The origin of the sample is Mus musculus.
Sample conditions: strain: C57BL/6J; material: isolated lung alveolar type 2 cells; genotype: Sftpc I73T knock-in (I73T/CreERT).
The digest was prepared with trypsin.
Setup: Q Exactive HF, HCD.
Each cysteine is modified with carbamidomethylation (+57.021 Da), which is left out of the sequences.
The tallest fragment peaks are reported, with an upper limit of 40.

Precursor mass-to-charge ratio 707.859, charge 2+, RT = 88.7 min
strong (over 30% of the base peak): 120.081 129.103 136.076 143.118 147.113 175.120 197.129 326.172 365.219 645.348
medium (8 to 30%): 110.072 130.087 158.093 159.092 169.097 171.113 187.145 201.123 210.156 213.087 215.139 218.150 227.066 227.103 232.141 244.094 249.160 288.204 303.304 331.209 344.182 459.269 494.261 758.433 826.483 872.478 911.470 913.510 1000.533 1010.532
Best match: GLEDQNLWQVGR
Assignment confidence: confident, 99%
Explained intensity: 34%; Bond coverage: 9 of 11; Protein: Nectin-4 (Nectin4, Q8R007); Order not shown by the fragments: G1-L2, E3-D4
Interpreted peaks: a2 143.118, y1-NH3 158.093, imm(W) 159.092, b2 171.113, y1 175.120, y2 232.141, y3 331.209, y4 459.269, y5 645.348, y6 758.433, y7 872.478, y8 1000.533